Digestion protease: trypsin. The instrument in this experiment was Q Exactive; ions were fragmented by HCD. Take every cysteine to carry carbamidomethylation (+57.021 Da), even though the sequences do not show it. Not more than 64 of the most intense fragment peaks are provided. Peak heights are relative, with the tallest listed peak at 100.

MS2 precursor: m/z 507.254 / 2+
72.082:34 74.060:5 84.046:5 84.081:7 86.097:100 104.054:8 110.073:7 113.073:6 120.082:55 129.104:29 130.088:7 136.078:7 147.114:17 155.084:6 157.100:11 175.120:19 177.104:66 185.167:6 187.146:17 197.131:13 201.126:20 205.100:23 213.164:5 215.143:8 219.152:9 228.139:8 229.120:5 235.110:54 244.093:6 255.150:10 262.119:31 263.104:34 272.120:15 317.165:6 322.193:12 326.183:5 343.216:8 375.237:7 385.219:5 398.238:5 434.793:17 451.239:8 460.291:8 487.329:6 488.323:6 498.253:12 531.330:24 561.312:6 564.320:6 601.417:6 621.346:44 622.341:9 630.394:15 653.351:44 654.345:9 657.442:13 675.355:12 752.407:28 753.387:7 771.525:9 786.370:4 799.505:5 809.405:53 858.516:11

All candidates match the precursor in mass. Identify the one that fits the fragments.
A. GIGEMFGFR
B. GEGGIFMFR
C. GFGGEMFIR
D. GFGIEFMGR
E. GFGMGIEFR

Option E. b and y ions matched in the spectrum: 4 for A, 3 for B, 4 for C, 4 for D and 7 for E.

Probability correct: 0.99
Identified fragments: 175.12 is y(1), 322.19 is y(2), 451.24 is y(3), 564.32 is y(4), 621.35 is y(5), 809.41 is y(7), 205.10 is b(2), 262.12 is b(3), 177.10 is a(2), 498.25 is parent-H2O++, 84.05 is E-H2O immonium, 86.10 is L/I immonium, 104.05 is M immonium, 120.08 is F immonium